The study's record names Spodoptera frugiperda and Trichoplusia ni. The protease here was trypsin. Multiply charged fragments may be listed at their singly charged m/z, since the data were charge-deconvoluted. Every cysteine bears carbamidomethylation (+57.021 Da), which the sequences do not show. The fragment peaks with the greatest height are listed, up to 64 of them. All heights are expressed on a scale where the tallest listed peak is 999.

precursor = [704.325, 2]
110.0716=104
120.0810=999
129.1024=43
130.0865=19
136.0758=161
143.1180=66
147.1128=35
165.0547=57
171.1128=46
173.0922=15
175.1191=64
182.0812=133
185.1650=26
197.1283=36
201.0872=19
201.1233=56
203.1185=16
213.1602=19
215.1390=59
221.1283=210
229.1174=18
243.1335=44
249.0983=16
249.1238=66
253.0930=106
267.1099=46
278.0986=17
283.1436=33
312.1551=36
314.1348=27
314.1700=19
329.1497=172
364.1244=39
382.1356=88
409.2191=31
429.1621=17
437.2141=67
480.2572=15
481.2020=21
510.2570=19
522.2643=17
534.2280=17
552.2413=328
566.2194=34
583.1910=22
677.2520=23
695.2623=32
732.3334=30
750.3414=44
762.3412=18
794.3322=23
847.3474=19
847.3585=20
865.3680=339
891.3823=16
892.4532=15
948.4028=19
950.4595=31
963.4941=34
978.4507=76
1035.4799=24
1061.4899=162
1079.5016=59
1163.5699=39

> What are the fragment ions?
y1+ +Y = 182.08; y2+ +F = 329.15; b2+ +AV = 171.11; b4+ +EH = 437.21; b5+ +D = 552.24; b7+ +PT = 750.34; b8+ +D = 865.37; b9+ +I = 978.45; b10+ +T = 1079.50; b5-H2O+ = 534.23; b7-H2O+ = 732.33; b8-H2O+ = 847.36; b10-H2O+ = 1061.49; a2+ = 143.12; a4+ = 409.22; a9+ = 950.46; int(IT-H2O) = 197.13; int(VE-CO) = 201.12; int(IT) = 215.14; int(TF-CO) = 221.13; int(VE) = 229.12; int(EH-H2O) = 249.10; int(TF) = 249.12; int(HD) = 253.09; int(EH) = 267.11; int(DPT) = 314.13; int(EHD-H2O) = 364.12; int(EHD) = 382.14; int(DPTD) = 429.16; int(VEHD) = 481.20; imm. H = 110.07; imm. F = 120.08; imm. Y = 136.08

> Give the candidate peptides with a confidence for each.
AVEHDPTDITFY [secure]